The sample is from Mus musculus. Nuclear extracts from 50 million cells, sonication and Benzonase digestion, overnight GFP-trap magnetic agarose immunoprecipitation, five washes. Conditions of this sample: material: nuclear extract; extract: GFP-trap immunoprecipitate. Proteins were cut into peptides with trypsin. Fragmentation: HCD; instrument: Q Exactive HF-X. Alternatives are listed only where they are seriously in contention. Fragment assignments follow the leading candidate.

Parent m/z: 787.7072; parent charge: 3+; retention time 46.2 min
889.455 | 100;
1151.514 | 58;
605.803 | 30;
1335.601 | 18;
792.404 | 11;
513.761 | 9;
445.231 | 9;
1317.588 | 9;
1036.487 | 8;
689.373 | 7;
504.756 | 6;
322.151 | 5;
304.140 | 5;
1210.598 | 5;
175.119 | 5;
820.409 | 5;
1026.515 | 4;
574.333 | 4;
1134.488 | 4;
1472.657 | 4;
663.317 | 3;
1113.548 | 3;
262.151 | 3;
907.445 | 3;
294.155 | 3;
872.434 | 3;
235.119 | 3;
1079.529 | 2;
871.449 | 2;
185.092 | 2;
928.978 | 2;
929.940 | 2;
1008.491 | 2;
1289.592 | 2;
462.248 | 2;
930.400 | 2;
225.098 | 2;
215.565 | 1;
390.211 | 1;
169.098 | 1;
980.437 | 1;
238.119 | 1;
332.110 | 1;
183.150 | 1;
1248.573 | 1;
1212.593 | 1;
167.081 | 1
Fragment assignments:
175.119	y1 +R
390.211	y3 +NT
574.333	y5 +AL
792.404	y7 +SM
889.455	y8 +P
445.231	y8++
1026.515	y9 +H
513.761	y9++
1113.548	y10 +S
1210.598	y11 +P
605.803	y11++
663.317	y12++ +D
462.248	b4
689.373	b6 +LN
820.409	b7 +M
907.445	b8 +S
1036.487	b9 +E
1151.514	b10 +D
1248.573	b11 +P
1335.601	b12 +S
1472.657	b13 +H
871.449	y8-H2O
872.434	y8-NH3
504.756	y9-H2O++
1134.488	b10-NH3
1317.588	b12-H2O
1008.491	a9
167.081	int. PS-H2O
185.092	int. PS
225.098	int. SH
235.119	int. HP
304.140	int. PSH-H2O
322.151	int. PSH
332.110	int. SED
Best candidate: RAAYLNMSEDPSHPSMALNTR (prob. 99%)
Matched intensity: 93% | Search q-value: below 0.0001 | Protein: Chromodomain-helicase-DNA-binding protein 4 (Chd4, Q6PDQ2) | Protein's organism: Mus musculus | Observed mass: 2360.100 Da